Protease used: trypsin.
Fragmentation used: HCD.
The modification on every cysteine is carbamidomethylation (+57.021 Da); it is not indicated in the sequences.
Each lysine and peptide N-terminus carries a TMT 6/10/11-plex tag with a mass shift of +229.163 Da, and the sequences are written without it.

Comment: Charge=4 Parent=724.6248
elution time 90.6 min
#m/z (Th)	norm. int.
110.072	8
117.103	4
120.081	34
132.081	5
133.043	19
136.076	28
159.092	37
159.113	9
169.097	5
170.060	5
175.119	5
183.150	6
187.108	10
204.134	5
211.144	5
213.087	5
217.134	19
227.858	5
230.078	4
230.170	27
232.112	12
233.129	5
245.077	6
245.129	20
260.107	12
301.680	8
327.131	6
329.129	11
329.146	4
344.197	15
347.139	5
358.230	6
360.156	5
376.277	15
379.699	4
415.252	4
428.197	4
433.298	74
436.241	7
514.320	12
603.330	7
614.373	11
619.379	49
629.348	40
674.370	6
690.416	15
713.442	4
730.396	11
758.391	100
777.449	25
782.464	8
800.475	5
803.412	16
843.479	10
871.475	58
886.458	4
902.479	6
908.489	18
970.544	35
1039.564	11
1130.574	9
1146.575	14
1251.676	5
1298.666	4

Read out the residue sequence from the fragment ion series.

The precursor at m/z 724.6248 with charge 4+ has a neutral mass of 2894.470 Da.

From the C-terminus, the y series, with water plus one proton (19.018) as its origin:
y1 376.277: +357.259 = K(+229.16)
y2 433.298: +57.021 = G
y3 619.379: +186.081 = W
y4 690.416: +71.037 = A
y5 777.449: +87.033 = S
y6 908.489: +131.040 = M
y ion 1251.676: +343.187 = unidentified residues
Difference between MH+ and the last y ion: 1643.80 = unidentified residues

Series: b; read from: N-terminus; start: a proton (1.007):
b1 358.230: +357.223 = Q with the terminal +229.16
b2 415.252: +57.022 = G
b3 514.320: +99.068 = V
b4 629.348: +115.028 = D
b5 758.391: +129.043 = E
b6 871.475: +113.084 = L/I
b7 970.544: +99.069 = V
b8 1130.574: +160.030 = C(+57.02)

b 1130.574 plus y 1251.676 differs from the neutral mass plus two protons by 514.23 = unidentified residues

Sequence with mass gaps: QGVDELVC<gap 514.23><gap 343.187>MSAWGK. Mass does not tell L from I, so L stands for either.

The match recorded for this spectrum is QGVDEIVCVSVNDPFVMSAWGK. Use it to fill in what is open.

- VSVND: calculated 514.239, observed 514.23
- PFV: calculated 343.190, observed 343.187
The peptide's calculated mass is 2894.471 Da.

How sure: almost certain, 99%
Identified fragments:
758.391  b5+
433.298  y2+
871.475  b6+
619.379  y3+
629.348  b4+
159.092  Imm-W
970.544  b7+
120.081  Imm-F
230.170  intact tag
777.449  y5+
245.129  internal PF
217.134  internal PF-CO
133.043  Imm-C(cam)
908.489  y6+
376.277  y1+
344.197  internal PFV
690.416  y4+
260.107  internal VC
514.320  b3+
232.112  internal VC-CO
730.396  a5+
329.129  internal CVS-H2O
843.479  a6+
187.108  internal VS
1130.574  b8+
159.113  internal VS-CO
301.680  y3-NH3++
245.077  internal DE
358.230  b1+
327.131  internal NDP
169.097  internal VS-H2O
360.156  internal DPF
347.139  internal CVS
213.087  internal DP
1251.676  y9+
329.146  internal VND
1298.666  b10-H2O+
230.078  internal ND
415.252  b2+